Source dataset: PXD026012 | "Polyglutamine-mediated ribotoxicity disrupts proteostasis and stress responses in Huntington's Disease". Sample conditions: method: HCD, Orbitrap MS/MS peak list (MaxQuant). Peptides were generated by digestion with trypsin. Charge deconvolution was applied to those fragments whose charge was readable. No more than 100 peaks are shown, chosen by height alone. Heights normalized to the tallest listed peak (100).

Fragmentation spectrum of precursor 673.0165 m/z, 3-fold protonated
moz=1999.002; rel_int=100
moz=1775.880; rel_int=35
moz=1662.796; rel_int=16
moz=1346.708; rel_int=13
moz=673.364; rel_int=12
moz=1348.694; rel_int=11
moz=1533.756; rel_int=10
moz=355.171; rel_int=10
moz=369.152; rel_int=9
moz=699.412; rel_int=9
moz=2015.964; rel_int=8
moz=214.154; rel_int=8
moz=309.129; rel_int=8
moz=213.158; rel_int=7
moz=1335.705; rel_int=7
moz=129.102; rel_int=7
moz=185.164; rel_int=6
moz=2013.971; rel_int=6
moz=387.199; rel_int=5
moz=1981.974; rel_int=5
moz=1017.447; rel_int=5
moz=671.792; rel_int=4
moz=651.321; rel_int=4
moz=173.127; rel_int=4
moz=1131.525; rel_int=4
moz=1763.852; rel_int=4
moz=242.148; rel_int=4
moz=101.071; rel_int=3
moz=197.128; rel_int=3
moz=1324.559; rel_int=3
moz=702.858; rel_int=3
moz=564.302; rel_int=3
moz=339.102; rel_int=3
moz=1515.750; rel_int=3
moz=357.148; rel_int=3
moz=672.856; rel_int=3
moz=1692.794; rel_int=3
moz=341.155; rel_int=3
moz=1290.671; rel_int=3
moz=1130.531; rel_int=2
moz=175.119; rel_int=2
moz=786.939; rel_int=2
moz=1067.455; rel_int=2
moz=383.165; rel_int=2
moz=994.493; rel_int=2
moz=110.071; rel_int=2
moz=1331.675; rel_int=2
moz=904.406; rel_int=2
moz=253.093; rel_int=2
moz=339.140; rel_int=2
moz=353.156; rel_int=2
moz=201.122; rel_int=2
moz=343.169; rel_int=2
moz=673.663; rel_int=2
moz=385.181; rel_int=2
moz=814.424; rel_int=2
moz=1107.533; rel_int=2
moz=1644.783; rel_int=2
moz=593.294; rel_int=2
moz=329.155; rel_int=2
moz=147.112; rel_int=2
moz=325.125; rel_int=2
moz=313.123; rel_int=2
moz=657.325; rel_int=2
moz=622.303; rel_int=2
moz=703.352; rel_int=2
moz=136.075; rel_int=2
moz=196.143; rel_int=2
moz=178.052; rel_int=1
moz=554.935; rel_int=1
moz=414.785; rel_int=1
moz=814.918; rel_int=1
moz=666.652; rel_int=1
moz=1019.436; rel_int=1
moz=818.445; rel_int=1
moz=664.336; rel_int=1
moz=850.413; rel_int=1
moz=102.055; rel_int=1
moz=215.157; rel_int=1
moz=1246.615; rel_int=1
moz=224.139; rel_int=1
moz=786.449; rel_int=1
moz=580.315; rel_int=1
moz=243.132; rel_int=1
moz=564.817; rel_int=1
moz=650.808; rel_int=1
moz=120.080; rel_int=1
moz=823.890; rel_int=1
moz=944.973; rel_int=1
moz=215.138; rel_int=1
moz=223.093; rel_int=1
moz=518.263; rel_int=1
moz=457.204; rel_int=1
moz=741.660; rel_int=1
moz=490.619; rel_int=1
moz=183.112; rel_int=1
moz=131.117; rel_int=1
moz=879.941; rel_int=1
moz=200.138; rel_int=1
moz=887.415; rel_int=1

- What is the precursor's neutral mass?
  It is 2016.028 Da, since (m/z − 1.00728) × 3 gives that value.

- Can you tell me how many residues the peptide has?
  Its length is 17 residues.

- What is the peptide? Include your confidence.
  QILEENYGQKDPEKVAR - 99%

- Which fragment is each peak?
  175.119 = y1 | 699.412 = y6 | 564.302 = y10^2 | 1290.671 = y11 | 702.858 = y12^2 | 1533.756 = y13 | 1662.796 = y14 | 554.935 = y14^3 | 1775.880 = y15 | 242.148 = b2 | 1515.750 = y13-H2O | 1644.783 = y14-H2O | 224.139 = b2-H2O | 593.294 = b10-H2O^2 | 650.808 = b11-H2O^2 | 101.071 = a1 | 214.154 = a2 | 102.055 = Imm-E | 136.075 = Imm-Y | 215.157 = a2+i